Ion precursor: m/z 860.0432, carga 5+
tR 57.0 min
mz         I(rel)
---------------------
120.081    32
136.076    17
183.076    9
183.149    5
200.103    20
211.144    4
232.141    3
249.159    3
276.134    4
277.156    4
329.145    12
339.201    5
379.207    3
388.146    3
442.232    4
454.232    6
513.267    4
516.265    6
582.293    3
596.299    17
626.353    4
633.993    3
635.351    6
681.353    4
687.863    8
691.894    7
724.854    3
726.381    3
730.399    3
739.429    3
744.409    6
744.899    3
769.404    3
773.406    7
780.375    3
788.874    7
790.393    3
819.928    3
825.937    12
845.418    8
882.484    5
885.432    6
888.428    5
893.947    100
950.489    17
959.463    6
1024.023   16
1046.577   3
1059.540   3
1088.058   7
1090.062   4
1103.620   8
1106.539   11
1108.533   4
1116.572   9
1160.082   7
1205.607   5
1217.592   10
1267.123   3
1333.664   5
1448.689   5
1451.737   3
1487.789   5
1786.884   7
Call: AQEIALINHLPC(pam)IYLVDSGGAFLPLQDQVFADKEHFGR
Reliability: 0.70
Runners-up: something else (0.30)
Peak identities:
F immonium 120.081
Y immonium 136.076
b2-NH3 183.076
LP-CO internal 183.149
b2 200.103
LP internal 211.144
y2 232.141
IY-CO internal 249.159
GAF internal 276.134
IY internal 277.156
b3 329.145
PLQ internal 339.201
y3 379.207
b4 442.232
PLQD internal 454.232
b5 513.267
y4 516.265
y15(3+) 596.299
b6 626.353
y16(3+) 633.993
PLQDQV internal 681.353
b12(2+) 687.863
y12(2+) 724.854
b7 739.429
b13(2+) 744.409
y6 773.406
y13-NH3(2+) 780.375
y13(2+) 788.874
b14(2+) 825.937
y14(2+) 845.418
b15(2+) 882.484
y15-NH3(2+) 885.432
y7 888.428
y15(2+) 893.947
y16(2+) 950.489
y8 959.463
y17(2+) 1024.023
y18(2+) 1059.540
y19(2+) 1088.058
b20(2+) 1090.062
b10 1103.620
y9 1106.539
y20(2+) 1116.572
y21(2+) 1160.082
y10 1205.607
y22(2+) 1217.592
y23(2+) 1267.123
y11 1333.664
y12 1448.689
b13 1487.789
y15 1786.884

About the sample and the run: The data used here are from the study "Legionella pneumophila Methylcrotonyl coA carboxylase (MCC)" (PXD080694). Species in the dataset: Legionella pneumophila subsp. pneumophila and Legionella pneumophila subsp. pneumophila str. Philadelphia 1. Experimental condition: strain: Philadelphia 1 (ATCC 33152); extract: StrepXT affinity purification, SDS-PAGE gel band. Enzyme: trypsin. Run on Orbitrap Exploris 240.